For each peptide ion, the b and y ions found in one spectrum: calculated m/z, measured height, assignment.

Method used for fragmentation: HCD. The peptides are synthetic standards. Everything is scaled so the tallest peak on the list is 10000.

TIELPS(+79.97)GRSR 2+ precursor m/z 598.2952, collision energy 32
175.119/1801 "y1"
215.139/8198 "b2"
262.151/700 "y2"
344.182/10000 "b3"
426.708/1000 "y7++"
457.266/1100 "b4"
475.274/1100 "y4"
739.325/3899 "y6"
852.409/800 "y7"
981.451/1600 "y8"

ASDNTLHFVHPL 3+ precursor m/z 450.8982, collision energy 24
132.102/400 "y1"
159.076/1899 "b2"
229.155/4800 "y2"
366.214/600 "y3"
375.208/400 "y6++"
431.750/300 "y7++"
465.282/200 "y4"
482.274/600 "y8++"
539.296/1700 "y9++"
561.770/200 "b10++"
596.809/7998 "y10++"
612.350/800 "y5"
640.325/10000 "y11++"
749.409/1100 "y6"
862.493/300 "y7"
985.474/200 "b9"

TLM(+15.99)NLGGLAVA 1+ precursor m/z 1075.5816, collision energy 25
362.174/400 "b3"
476.217/1500 "b4"
487.287/300 "y6"
589.301/5801 "b5"
600.372/800 "y7"
646.323/1400 "b6"
703.344/1899 "b7"
714.414/600 "y8"
816.428/6299 "b8"
861.450/900 "y9"
887.466/10000 "b9"
986.534/9702 "b10"

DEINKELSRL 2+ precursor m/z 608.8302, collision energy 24
132.102/300 "y1"
245.077/5801 "b2"
288.203/700 "y2"
358.161/2500 "b3"
375.235/2000 "y3"
430.253/3701 "y7++"
472.204/1200 "b4"
486.795/10000 "y8++"
488.319/2500 "y4"
543.283/4500 "b9++"
551.317/8198 "y9++"
617.362/7002 "y5"
729.341/1100 "b6"
745.457/4299 "y6"
859.500/5498 "y7"
972.584/1200 "y8"

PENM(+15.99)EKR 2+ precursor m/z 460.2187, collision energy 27
175.119/4119 "y1"
227.103/5884 "b2"
303.214/5884 "y2"
341.146/1177 "b3"
347.171/2354 "y5++"
411.692/2646 "y6++"
432.257/883 "y3"
488.181/588 "b4"
579.292/1471 "y4"
617.224/2646 "b5"
693.335/10000 "y5"
745.319/1177 "b6"
822.377/6470 "y6"

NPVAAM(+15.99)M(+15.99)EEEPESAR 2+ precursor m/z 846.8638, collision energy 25
175.119/1000 "y1"
212.103/2900 "b2"
246.156/800 "y2"
311.171/7002 "b3"
333.188/1500 "y3"
382.208/4700 "b4"
453.246/2400 "b5"
462.231/300 "y4"
559.283/10000 "y5"
600.281/1300 "b6"
620.745/800 "y10++"
656.263/700 "y11++"
688.326/2700 "y6"
691.782/1200 "y12++"
741.316/2800 "y13++"
747.316/800 "b7"
789.842/7100 "y14++"
817.369/1899 "y7"
876.359/700 "b8"
946.411/1600 "y8"
1005.402/1000 "b9"
1093.447/2400 "y9"
1134.444/3301 "b10"
1240.482/3000 "y10"
1311.519/5200 "y11"
1360.540/400 "b12"
1382.556/6899 "y12"
1447.572/200 "b13"
1481.625/700 "y13"
1518.609/200 "b14"

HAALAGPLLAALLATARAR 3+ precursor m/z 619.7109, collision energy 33
175.119/500 "y1"
209.103/3401 "b2"
280.140/800 "b3"
393.224/700 "b4"
422.756/300 "b9++"
458.274/300 "b10++"
464.262/400 "b5"
493.793/300 "b11++"
521.283/200 "b6"
645.379/300 "y6"
668.925/900 "y13++"
697.436/3201 "y14++"
731.420/200 "b8"
732.954/4099 "y15++"
758.463/200 "y7"
789.496/3101 "y16++"
825.015/10000 "y17++"
860.533/5098 "y18++"
942.584/200 "y9"
1013.621/300 "y10"

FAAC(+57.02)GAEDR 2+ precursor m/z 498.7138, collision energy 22
175.119/300 "y1"
219.113/6802 "b2"
290.150/2900 "b3"
389.661/5200 "y7++"
419.188/600 "y3"
425.180/900 "y8++"
450.181/900 "b4"
490.226/800 "y4"
507.202/200 "b5"
547.247/5000 "y5"
578.239/300 "b6"
707.282/4900 "b7"
778.315/10000 "y7"
822.309/200 "b8"
849.352/1801 "y8"

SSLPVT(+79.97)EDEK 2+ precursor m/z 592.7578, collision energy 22
147.113/200 "y1"
175.071/700 "b2"
276.155/500 "y2"
288.155/900 "b3"
385.208/200 "b4"
391.182/200 "y3"
449.184/6802 "y7++"
484.277/200 "b5"
505.726/3999 "y8++"
520.225/200 "y4"
701.239/400 "y5"
897.360/10000 "y7"
909.360/200 "b8"
1010.444/500 "y8"

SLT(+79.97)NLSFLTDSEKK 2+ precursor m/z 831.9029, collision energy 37
147.113/2100 "y1"
201.123/3301 "b2"
275.208/3301 "y2"
382.137/900 "b3"
404.250/900 "y3"
491.282/4700 "y4"
606.309/2500 "y5"
707.357/5801 "y6"
820.441/4399 "y7"
967.509/4700 "y8"
1054.542/10000 "y9"
1167.626/3601 "y10"

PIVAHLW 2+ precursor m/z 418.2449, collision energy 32
205.097/8301 "y1"
211.144/8501 "b2"
259.658/7900 "b5++"
310.213/5400 "b3"
318.181/5000 "y2"
381.250/6299 "b4"
455.240/10000 "y3"
518.309/9702 "b5"
526.277/5200 "y4"
625.346/8599 "y5"
738.430/3899 "y6"